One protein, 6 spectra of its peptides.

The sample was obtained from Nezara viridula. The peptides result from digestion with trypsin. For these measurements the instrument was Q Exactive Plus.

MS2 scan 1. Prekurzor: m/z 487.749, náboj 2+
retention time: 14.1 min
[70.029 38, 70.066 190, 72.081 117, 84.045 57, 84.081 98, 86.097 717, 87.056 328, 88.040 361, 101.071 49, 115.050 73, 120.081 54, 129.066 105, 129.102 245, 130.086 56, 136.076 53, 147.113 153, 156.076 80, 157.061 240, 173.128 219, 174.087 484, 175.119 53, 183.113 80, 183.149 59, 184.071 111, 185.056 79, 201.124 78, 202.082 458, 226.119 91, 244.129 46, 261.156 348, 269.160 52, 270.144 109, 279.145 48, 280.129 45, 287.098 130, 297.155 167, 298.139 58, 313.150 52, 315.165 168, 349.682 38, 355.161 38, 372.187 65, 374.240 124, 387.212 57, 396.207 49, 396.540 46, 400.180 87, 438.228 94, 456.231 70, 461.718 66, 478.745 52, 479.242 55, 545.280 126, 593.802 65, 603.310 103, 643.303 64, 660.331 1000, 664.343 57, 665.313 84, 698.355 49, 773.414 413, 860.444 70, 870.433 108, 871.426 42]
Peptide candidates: {"NSLGNDINK": "99%"}
What each peak is: 147.113 (y(1)+), 261.156 (y(2)+), 374.240 (y(3)+), 603.310 (y(5)+), 660.331 (y(6)+), 773.414 (y(7)+), 387.212 (y(7)++), 860.444 (y(8)+), 202.082 (b(2)+), 315.165 (b(3)+), 372.187 (b(4)+), 129.102 (y(1)-H2O+), 130.086 (y(1)-NH3+), 244.129 (y(2)-NH3+), 643.303 (y(6)-NH3+), 184.071 (b(2)-H2O+), 185.056 (b(2)-NH3+), 297.155 (b(3)-H2O+), 298.139 (b(3)-NH3+), 355.161 (b(4)-NH3+), 87.056 (a(1)+), 174.087 (a(2)+), 478.745 (prec-H2O++), 173.128 (int(SL-CO)), 183.113 (int(SL-H2O)), 201.124 (int(SL)), 287.098 (int(GND)), 400.180 (int(LGND)), 84.081 (Imm-K-NH3), 86.097 (Imm-L/I), 88.040 (Imm-D)

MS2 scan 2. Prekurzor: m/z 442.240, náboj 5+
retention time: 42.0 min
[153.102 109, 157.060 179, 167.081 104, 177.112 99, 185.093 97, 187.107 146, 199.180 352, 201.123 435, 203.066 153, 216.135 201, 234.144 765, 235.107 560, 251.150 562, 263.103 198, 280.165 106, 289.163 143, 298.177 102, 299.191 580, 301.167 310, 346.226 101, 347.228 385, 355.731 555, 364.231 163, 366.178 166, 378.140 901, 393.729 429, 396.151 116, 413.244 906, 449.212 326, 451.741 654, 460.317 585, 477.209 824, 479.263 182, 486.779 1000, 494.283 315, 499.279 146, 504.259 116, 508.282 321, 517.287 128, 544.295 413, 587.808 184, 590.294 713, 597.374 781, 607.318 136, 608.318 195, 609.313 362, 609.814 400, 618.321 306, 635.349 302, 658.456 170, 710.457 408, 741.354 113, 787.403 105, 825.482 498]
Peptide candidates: {"EEHVLKPSLSDFDIHILSK": "99%"}
What each peak is: 234.144 (y(2)+), 347.228 (y(3)+), 460.317 (y(4)+), 597.374 (y(5)+), 299.191 (y(5)++), 710.457 (y(6)+), 355.731 (y(6)++), 825.482 (y(7)+), 413.244 (y(7)++), 486.779 (y(8)++), 544.295 (y(9)++), 587.808 (y(10)++), 396.151 (b(3)+), 517.287 (b(9)++), 618.321 (b(11)++), 216.135 (y(2)-H2O+), 635.349 (y(11)-H2O++), 378.140 (b(3)-H2O+), 477.209 (b(4)-H2O+), 590.294 (b(5)-H2O+), 451.741 (b(8)-H2O++), 508.282 (b(9)-H2O++), 609.313 (b(11)-H2O++), 167.081 (int(PS-H2O)), 185.093 (int(PS)), 201.123 (int(SL)), 203.066 (int(SD)), 235.107 (int(DF-CO)), 251.150 (int(IH)), 263.103 (int(DF)), 280.165 (int(PSL-H2O)), 298.177 (int(PSL)), 364.231 (int(IHI)), 366.178 (int(EHV)), 479.263 (int(EHVL)), 609.814 (b(11)-H2O++ iso1)

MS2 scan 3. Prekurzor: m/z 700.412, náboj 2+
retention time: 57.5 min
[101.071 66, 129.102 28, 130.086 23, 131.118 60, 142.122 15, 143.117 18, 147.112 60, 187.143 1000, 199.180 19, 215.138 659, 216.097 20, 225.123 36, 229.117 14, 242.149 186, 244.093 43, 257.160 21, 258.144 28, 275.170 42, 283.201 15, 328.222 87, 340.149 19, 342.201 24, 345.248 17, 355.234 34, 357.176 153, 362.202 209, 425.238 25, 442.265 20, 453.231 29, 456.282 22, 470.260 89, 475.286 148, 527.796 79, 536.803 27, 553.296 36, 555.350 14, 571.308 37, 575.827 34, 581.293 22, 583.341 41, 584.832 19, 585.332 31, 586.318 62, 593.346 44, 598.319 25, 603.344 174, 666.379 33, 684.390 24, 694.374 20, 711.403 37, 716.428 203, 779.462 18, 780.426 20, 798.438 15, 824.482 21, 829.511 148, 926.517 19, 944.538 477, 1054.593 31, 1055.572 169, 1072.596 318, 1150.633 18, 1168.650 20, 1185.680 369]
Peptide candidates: {"TIIQDLLQLSQK": "99%"}
What each peak is: 147.112 (y(1)+), 275.170 (y(2)+), 362.202 (y(3)+), 475.286 (y(4)+), 603.344 (y(5)+), 716.428 (y(6)+), 829.511 (y(7)+), 944.538 (y(8)+), 1072.596 (y(9)+), 536.803 (y(9)++), 1185.680 (y(10)+), 593.346 (y(10)++), 215.138 (b(2)+), 328.222 (b(3)+), 456.282 (b(4)+), 571.308 (b(5)+), 684.390 (b(6)+), 129.102 (y(1)-H2O+), 130.086 (y(1)-NH3+), 257.160 (y(2)-H2O+), 258.144 (y(2)-NH3+), 585.332 (y(5)-H2O+), 586.318 (y(5)-NH3+), 1054.593 (y(9)-H2O+), 1055.572 (y(9)-NH3+), 527.796 (y(9)-H2O++), 1168.650 (y(10)-NH3+), 584.832 (y(10)-NH3++), 553.296 (b(5)-H2O+), 666.379 (b(6)-H2O+), 779.462 (b(7)-H2O+), 187.143 (a(2)+), 216.097 (int(SQ)), 229.117 (int(DL)), 242.149 (int(IQ)), 244.093 (int(QD)), 342.201 (int(DLL)), 355.234 (int(IIQ)), 357.176 (int(IQD)), 442.265 (int(LQLS)), 470.260 (int(IIQD)), 101.071 (Imm-Q)

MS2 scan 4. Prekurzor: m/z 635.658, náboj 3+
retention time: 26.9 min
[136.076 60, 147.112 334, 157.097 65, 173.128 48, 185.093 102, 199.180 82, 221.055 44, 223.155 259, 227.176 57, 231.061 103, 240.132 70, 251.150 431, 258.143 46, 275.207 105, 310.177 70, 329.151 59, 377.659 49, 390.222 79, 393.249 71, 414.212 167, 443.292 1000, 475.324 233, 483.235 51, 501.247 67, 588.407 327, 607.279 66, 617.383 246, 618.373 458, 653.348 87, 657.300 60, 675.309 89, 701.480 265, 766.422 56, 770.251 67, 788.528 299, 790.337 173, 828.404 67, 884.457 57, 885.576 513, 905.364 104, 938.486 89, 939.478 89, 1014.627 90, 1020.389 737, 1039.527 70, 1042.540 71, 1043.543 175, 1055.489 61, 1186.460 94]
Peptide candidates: {"HLYSSSDDDPSILSIKK": "99%"}
What each peak is: 147.112 (y(1)+), 275.207 (y(2)+), 475.324 (y(4)+), 588.407 (y(5)+), 788.528 (y(7)+), 885.576 (y(8)+), 443.292 (y(8)++), 884.457 (y(16)++), 251.150 (b(2)+), 414.212 (b(3)+), 501.247 (b(4)+), 675.309 (b(6)+), 790.337 (b(7)+), 905.364 (b(8)+), 1020.389 (b(9)+), 483.235 (b(4)-H2O+), 657.300 (b(6)-H2O+), 329.151 (b(6)-H2O++), 1186.460 (b(11)-H2O+), 223.155 (a(2)+), 157.097 (int(PS-CO)), 185.093 (int(PS)), 199.180 (int(IL-CO)), 227.176 (int(IL)), 231.061 (int(DD)), 136.076 (Imm-Y)

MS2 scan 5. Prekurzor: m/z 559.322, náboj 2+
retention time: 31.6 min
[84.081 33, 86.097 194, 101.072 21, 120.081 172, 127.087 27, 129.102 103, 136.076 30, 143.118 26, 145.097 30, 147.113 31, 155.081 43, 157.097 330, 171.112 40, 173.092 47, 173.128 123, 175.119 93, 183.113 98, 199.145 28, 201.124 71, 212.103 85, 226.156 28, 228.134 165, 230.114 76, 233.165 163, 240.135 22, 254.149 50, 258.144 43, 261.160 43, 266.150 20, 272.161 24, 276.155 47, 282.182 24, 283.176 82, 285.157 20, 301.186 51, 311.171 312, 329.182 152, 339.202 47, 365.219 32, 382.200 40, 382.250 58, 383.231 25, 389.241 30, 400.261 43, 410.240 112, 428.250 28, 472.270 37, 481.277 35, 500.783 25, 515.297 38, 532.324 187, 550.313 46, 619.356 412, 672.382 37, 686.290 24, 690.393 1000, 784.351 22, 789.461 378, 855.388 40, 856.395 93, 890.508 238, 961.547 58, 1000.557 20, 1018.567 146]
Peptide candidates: {"VGATVASPFIR": "99%"}
What each peak is: 175.119 (y(1)+), 532.324 (y(4)+), 619.356 (y(5)+), 690.393 (y(6)+), 789.461 (y(7)+), 890.508 (y(8)+), 961.547 (y(9)+), 481.277 (y(9)++), 1018.567 (y(10)+), 157.097 (b(2)+), 228.134 (b(3)+), 329.182 (b(4)+), 428.250 (b(5)+), 515.297 (y(4)-NH3+), 672.382 (y(6)-H2O+), 472.270 (y(9)-H2O++), 1000.557 (y(10)-H2O+), 500.783 (y(10)-H2O++), 311.171 (b(4)-H2O+), 410.240 (b(5)-H2O+), 129.102 (a(2)+), 301.186 (a(4)+), 550.313 (prec-H2O++), 143.118 (int(VA-CO)), 145.097 (int(AT-CO)), 155.081 (int(AT-H2O)), 171.112 (int(VA)), 173.092 (int(AT)), 173.128 (int(TV-CO)), 183.113 (int(TV-H2O)), 201.124 (int(TV)), 212.103 (int(GAT-H2O)), 230.114 (int(GAT)), 233.165 (int(FI-CO)), 240.135 (int(VAS-H2O)), 254.149 (int(ATV-H2O)), 258.144 (int(VAS)), 261.160 (int(FI)), 272.161 (int(ATV)), 86.097 (Imm-L/I), 120.081 (Imm-F)

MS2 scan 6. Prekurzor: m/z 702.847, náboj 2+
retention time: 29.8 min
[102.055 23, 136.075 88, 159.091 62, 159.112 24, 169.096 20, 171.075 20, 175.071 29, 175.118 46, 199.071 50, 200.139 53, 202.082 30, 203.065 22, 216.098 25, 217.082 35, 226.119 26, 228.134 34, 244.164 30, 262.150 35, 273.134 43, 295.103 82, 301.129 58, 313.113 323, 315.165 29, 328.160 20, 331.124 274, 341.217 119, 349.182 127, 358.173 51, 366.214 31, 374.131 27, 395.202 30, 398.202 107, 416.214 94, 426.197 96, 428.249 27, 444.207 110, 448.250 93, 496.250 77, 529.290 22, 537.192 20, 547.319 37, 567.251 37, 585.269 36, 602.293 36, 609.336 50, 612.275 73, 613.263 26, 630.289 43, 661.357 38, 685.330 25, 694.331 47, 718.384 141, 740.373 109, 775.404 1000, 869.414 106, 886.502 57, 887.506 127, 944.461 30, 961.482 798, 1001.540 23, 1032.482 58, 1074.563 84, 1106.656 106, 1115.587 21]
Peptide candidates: {"ESNLWGGNVVSSR": "99%"}
What each peak is: 175.118 (y(1)+), 262.150 (y(2)+), 349.182 (y(3)+), 448.250 (y(4)+), 547.319 (y(5)+), 661.357 (y(6)+), 718.384 (y(7)+), 775.404 (y(8)+), 961.482 (y(9)+), 1074.563 (y(10)+), 217.082 (b(2)+), 331.124 (b(3)+), 444.207 (b(4)+), 630.289 (b(5)+), 944.461 (y(9)-NH3+), 199.071 (b(2)-H2O+), 313.113 (b(3)-H2O+), 426.197 (b(4)-H2O+), 612.275 (b(5)-H2O+), 613.263 (b(5)-NH3+), 102.055 (a(1)+), 416.214 (a(4)+), 602.293 (a(5)+), 694.331 (prec-NH3++), 175.071 (int(SS)), 200.139 (int(NL-CO)), 202.082 (int(SN)), 228.134 (int(NL)), 301.129 (int(WGG)), 315.165 (int(SNL)), 328.160 (int(GGNV)), 159.091 (Imm-W)
Likely also present: DSGNYEMITGYR, charge 2, m/z 703.31; its peaks: 203.065 (b(2)+), 374.131 (b(4)+), 395.202 (y(3)+), 496.250 (y(4)+), 537.192 (b(5)+), 609.336 (y(5)+), 740.373 (y(6)+), 869.414 (y(7)+), 1032.482 (y(8)+)

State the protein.
Vitellogenin domain-containing protein (NEZAVI_LOCUS15020, A0A9P0HSY0).

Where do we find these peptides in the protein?
HLYSSSDDDPSILSIKK (114-130), ESNLWGGNVVSSR (178-190), EEHVLKPSLSDFDIHILSK (209-227), NSLGNDINK (240-248), TIIQDLLQLSQK (386-397), VGATVASPFIR (765-775).

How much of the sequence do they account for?
The protein has 862 residues and they cover 81 of them (9%).